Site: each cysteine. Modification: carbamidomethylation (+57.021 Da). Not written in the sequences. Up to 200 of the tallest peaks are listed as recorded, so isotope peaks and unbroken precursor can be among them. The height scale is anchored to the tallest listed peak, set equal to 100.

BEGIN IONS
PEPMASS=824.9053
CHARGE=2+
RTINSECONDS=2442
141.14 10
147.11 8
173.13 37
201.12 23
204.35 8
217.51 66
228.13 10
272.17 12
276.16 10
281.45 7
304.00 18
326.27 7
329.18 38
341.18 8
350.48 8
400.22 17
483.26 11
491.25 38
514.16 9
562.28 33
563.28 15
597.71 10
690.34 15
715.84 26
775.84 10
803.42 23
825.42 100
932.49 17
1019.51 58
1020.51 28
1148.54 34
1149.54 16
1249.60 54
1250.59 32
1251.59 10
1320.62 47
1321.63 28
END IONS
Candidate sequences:
#1 SLQATESELQASQEK | 0.99
PTMs: none | Molecular formula: C67H113N19O29 | Mass error: +0.5 ppm | Matched intensity: 62% | Backbone bonds with an ion: 11 of 14 | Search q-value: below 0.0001 | Source protein: Ciliary rootlet coiled-coil, rootletin (CROCC, E1BBS9) | Organism: Bos taurus | Observed mass: 1647.796 Da
Peak annotations: 147.11 y1+ +K, 276.16 y2+ +E, 491.25 y4+ +SQ, 562.28 y5+ +A, 690.34 y6+ +Q, 803.42 y7+ +L, 1019.51 y9+ +SE, 1148.54 y10+ +E, 1249.60 y11+ +T, 1320.62 y12+ +A, 201.12 b2+ +SL, 329.18 b3+ +Q, 400.22 b4+ +A, 715.84 y13-H2O++, 483.26 b5-H2O+, 173.13 a2+, 563.28 y5+ 13C, 1020.51 y9+ 13C, 1149.54 y10+ 13C, 1321.63 y12+ 13C

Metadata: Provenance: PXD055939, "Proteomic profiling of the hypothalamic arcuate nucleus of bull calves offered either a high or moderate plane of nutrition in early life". This sample is of Bos taurus origin. Sample conditions: material: hypothalamic arcuate nucleus. The protein sample was treated with trypsin for digestion. The mass spectrometer used was Q Exactive HF, with HCD as the fragmentation method.